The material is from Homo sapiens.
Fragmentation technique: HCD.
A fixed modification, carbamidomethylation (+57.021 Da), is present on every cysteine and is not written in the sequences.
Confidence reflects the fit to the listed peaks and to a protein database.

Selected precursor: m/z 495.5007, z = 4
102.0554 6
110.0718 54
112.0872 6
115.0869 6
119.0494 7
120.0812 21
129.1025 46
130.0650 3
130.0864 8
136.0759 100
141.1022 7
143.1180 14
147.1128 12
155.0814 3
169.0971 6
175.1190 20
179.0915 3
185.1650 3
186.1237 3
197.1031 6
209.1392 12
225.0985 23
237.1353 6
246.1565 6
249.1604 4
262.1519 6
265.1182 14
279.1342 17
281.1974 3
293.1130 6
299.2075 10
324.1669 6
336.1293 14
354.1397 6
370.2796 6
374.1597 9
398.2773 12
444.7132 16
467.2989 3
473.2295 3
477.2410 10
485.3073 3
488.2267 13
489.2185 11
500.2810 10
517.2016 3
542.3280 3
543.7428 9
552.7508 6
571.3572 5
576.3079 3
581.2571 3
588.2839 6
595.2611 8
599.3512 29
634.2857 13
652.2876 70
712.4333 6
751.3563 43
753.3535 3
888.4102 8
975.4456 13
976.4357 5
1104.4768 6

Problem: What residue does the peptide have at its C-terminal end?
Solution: The residue is tyrosine (Y).

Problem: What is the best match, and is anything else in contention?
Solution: KGLVSGGLYESHVGCRPY - very high, 99%

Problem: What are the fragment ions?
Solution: 102.06 immonium E, 110.07 immonium H, 112.09 immonium R-NH3, 136.08 immonium Y, 141.10 b3-H2O(2+), 169.10 b2-NH3, 186.12 b2, 197.10 int SH-CO, 209.14 int HV-CO, 225.10 int SH, 237.14 int HV, 265.12 int YE-CO, 279.13 y2, 281.20 b3-H2O, 293.11 int YE, 299.21 b3, 324.17 int SHV, 336.13 int ESH-H2O, 354.14 int ESH, 370.28 a4, 374.16 int GCR, 398.28 b4, 444.71 y7(2+), 467.30 b5-H2O, 473.23 int VGCR, 485.31 b5, 488.23 y8(2+), 517.20 int YESH, 542.33 b6, 543.74 y9-H2O(2+), 552.75 y9(2+), 571.36 a7, 595.26 y4, 599.35 b7, 634.29 y10(2+), 652.29 y5, 712.43 b8, 751.36 y6, 888.41 y7, 975.45 y8, 1104.48 y9

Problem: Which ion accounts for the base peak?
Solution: Ion immonium Y is the peak at m/z 136.0759: the immonium ion of tyrosine.